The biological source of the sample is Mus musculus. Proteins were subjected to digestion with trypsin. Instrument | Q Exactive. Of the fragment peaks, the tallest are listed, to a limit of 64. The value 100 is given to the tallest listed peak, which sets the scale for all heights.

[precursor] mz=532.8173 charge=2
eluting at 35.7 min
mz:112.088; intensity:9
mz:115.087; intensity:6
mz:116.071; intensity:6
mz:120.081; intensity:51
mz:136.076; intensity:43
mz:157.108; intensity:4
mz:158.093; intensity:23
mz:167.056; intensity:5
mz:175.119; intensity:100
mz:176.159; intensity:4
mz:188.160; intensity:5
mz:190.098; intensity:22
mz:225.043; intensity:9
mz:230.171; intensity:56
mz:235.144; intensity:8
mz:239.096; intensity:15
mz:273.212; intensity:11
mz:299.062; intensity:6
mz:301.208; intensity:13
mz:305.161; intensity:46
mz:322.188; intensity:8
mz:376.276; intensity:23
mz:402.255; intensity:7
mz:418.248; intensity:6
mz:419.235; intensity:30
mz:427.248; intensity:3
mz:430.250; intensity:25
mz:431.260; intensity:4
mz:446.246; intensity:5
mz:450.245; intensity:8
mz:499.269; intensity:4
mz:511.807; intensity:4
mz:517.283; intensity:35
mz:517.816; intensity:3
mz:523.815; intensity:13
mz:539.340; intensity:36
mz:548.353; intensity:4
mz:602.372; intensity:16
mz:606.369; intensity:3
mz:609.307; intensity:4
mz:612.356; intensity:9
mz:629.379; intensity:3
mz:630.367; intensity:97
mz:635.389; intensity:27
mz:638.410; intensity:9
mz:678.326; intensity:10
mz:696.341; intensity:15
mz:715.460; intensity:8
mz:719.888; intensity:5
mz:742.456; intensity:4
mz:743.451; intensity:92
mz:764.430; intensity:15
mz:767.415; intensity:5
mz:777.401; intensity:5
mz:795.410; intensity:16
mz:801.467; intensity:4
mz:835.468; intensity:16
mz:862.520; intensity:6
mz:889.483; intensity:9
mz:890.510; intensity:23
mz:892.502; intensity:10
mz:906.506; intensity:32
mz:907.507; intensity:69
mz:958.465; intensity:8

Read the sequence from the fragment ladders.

Given a precursor m/z of 532.8173 and a charge of 2+, the neutral mass equals 1063.620 Da.

y ions: C-terminus first, starting mass water plus a proton (19.018):
y1 175.119: +156.101 = R
y2 322.188: +147.069 = F
y4 548.353: +226.165 = a mass that would fit L/I + L/I
y5 635.389: +87.036 = S
y6 764.430: +129.041 = E
Beyond the last y ion, up to the whole peptide (MH+): 300.20 = A with the terminal +229.16

Stepping through the b ions from the N-terminus, beginning from a proton (1.007):
b1 301.208: +300.201 = A with the terminal +229.16
b2 430.250: +129.042 = E
b3 517.283: +87.033 = S
b4 630.367: +113.084 = L/I
b5 743.451: +113.084 = L/I
From the last b ion up to MH+ less water: 303.17 = a gap that fits F + R (order open)

The spectrum matches (+229.16)-AESLIFR, whose calculated mass is 1063.623 Da. These steps cannot tell L from I.

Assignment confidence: very strong, 99%
Peaks accounted for: Imm-R-NH3 (112.088), Imm-F (120.081), y1-H2O+ (157.108), y1-NH3+ (158.093), y1+ (175.119), intact tag (230.171), a1+ (273.212), b1+ (301.208), y2-NH3+ (305.161), y2+ (322.188), a2+ (402.255), y3-NH3+ (418.248), b2+ (430.250), b3-H2O+ (499.269), b3+ (517.283), precursor-H2O++ (523.815), y4+ (548.353), a4+ (602.372), b4-H2O+ (612.356), b4+ (630.367), y5+ (635.389), a5+ (715.460), b5+ (743.451), y6+ (764.430)
Probable second peptide in the scan: (+229.16)-ESYSVYVYK(+229.16) [z=3] - y1+ (376.276), b2+ (446.246), y2+ (539.340), b3+ (609.307), y3+ (638.410), b4+ (696.341), b5+ (795.410), y4+ (801.467)